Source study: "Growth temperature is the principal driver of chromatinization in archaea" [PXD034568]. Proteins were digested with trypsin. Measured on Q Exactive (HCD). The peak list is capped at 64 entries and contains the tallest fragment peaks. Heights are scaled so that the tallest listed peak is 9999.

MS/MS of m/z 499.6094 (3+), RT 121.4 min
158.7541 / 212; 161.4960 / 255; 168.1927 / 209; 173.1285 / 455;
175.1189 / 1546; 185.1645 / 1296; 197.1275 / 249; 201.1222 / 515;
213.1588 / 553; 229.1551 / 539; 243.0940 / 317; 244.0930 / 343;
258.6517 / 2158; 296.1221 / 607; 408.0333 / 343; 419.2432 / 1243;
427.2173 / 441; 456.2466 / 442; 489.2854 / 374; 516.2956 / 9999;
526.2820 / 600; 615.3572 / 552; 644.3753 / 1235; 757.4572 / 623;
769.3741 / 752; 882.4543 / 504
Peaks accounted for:
  175.1189 y1
  419.2432 y3
  516.2956 y4
  258.6517 y4^2
  615.3572 y5
  213.1588 b2
  456.2466 b4
  769.3741 b7
  882.4543 b8
  185.1645 a2
  197.1275 int VP
  244.0930 int NE
  427.2173 int PSEL
Sequence: VINEPSELVPMLR
Reliability: 99%
Alternatives: none in contention
Chemical formula: C66H113N17O20S | Theoretical neutral mass: 1495.8069 Da | Precursor mass error: -0.3 ppm | Explained intensity: 76% | Backbone bonds with an ion: 7 of 12 | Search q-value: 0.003 | Stretches of unproven order: V1-I2, N3-E4, P5-E7, M11-L12